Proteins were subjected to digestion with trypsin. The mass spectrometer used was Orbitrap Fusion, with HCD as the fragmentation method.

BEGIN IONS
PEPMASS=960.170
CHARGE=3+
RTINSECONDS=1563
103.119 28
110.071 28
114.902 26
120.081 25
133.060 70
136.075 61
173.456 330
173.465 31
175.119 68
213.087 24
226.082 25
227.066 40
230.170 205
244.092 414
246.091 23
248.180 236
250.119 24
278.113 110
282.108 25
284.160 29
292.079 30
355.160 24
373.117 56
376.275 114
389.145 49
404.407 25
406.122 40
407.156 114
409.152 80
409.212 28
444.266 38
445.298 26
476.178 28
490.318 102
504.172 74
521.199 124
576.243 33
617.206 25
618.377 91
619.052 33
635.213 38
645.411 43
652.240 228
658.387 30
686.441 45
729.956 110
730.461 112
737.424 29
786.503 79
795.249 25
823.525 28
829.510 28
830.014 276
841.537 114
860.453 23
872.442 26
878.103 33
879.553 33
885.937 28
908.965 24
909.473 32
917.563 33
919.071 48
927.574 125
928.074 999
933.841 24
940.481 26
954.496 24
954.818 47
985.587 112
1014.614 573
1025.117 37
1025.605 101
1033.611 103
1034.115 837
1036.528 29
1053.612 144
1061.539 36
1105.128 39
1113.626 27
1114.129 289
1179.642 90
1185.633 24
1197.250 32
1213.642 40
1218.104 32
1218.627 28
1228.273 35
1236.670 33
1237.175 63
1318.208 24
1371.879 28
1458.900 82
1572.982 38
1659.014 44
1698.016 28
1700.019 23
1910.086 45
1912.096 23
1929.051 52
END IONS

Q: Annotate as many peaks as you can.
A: y1 (376.28), y2 (490.32), y3 (618.38), y6 (917.56), y7 (1014.61), y8 (1371.88), y8²⁺ (686.44), y9 (1458.90), y9²⁺ (729.96), y10²⁺ (786.50), y11 (1659.01), y11²⁺ (830.01), y12²⁺ (879.55), y13²⁺ (928.07), y14²⁺ (985.59), y15²⁺ (1034.12), y16²⁺ (1114.13), y17²⁺ (1179.64), y18²⁺ (1236.67), y19²⁺ (1318.21), b2 (244.09), b3 (407.16), b4 (521.20), b5 (652.24), y13-H2O²⁺ (919.07), y15-H2O²⁺ (1025.12), y15-NH3²⁺ (1025.61), y16-H2O²⁺ (1105.13), b2-H2O (226.08), b2-NH3 (227.07), b3-H2O (389.15), b4-NH3 (504.17), b5-NH3 (635.21), b6-NH3 (795.25), prec-NH3³⁺ (954.50), internal PD (213.09), internal NM (246.09), internal YN-CO (250.12), internal YN (278.11), internal PVS (284.16), internal MC(cam) (292.08), internal C(cam)PD (373.12), internal NMC(cam) (406.12), internal YNM (409.15), internal SK(tmt) (445.30), internal SLSK(tmt) (645.41), internal PVSLSK(tmt) (841.54), imm. Y (136.08), intact tag (230.17), y9²⁺+i (730.46), y18²⁺+i (1237.18)

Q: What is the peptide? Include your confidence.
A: DQYNMC(cam)PDPVSLSK(tmt)PSVLQNK(tmt) (99%)

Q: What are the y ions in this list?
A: y1, y2, y3, y6, y7, y8, y9, y10, y11, y12, y13, y14, y15, y16, y17, y18 and y19.

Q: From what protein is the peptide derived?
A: Sperm-associated microtubule inner protein 4 (SPMIP4, Q8N865), residues 473 to 493.

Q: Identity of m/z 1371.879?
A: m/z 1371.879, ion y8, the last 8 residues (KPSVLQNK), charge 1+.

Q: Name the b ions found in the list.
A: b2, b3, b4 and b5.